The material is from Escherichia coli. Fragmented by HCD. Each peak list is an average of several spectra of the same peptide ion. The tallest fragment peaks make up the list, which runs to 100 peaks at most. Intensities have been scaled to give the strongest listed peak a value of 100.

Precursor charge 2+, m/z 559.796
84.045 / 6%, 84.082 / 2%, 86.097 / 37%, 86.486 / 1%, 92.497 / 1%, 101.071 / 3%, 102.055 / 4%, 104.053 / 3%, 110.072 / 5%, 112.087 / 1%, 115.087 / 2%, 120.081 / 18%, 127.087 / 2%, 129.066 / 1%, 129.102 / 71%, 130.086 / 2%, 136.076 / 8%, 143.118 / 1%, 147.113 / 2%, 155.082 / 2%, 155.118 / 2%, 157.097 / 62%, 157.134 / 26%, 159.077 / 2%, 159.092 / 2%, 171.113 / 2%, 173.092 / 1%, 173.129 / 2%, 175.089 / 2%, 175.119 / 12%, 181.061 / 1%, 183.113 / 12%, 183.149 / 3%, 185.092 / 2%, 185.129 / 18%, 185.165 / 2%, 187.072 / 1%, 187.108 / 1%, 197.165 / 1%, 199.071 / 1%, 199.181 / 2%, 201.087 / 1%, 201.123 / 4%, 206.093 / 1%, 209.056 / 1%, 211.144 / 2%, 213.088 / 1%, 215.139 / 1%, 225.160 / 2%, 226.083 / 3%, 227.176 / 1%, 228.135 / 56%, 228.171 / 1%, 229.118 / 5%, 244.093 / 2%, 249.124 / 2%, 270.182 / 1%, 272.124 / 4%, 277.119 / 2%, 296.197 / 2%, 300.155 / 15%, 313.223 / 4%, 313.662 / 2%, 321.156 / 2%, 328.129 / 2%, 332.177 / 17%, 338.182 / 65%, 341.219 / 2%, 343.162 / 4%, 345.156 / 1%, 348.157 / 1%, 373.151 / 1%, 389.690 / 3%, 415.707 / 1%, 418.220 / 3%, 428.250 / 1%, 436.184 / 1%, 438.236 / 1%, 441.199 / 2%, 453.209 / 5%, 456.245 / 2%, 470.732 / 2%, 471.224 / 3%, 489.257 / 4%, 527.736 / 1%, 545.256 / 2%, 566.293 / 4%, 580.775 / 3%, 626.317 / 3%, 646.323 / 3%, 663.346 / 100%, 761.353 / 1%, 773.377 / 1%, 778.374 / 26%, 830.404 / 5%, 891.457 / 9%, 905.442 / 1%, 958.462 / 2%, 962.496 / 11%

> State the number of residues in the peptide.
10 residues long.

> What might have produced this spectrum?
GVALDPLDYR
Confidence: secure

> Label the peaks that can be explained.
86.097 -> L/I immonium, 112.087 -> R-NH3 immonium, 129.102 -> a2, 136.076 -> Y immonium, 143.118 -> int. VA-CO, 157.097 -> b2, 157.134 -> int. AL-CO, 171.113 -> int. VA, 175.119 -> y1, 183.149 -> int. PL-CO, 185.092 -> int. DP-CO, 185.129 -> int. AL, 201.123 -> int. LD-CO, 211.144 -> int. PL, 213.088 -> int. DP, 228.135 -> b3, 229.118 -> int. LD, 300.155 -> int. ALD, 313.223 -> a4, 321.156 -> y2-NH3, 332.177 -> y5++, 338.182 -> y2, 341.219 -> b4, 389.690 -> y6++, 428.250 -> a5, 436.184 -> y3-NH3, 438.236 -> b5-H2O, 441.199 -> int. DPLD, 453.209 -> y3, 456.245 -> b5, 566.293 -> y4, 646.323 -> y5-NH3, 663.346 -> y5, 761.353 -> y6-NH3, 778.374 -> y6, 891.457 -> y7, 962.496 -> y8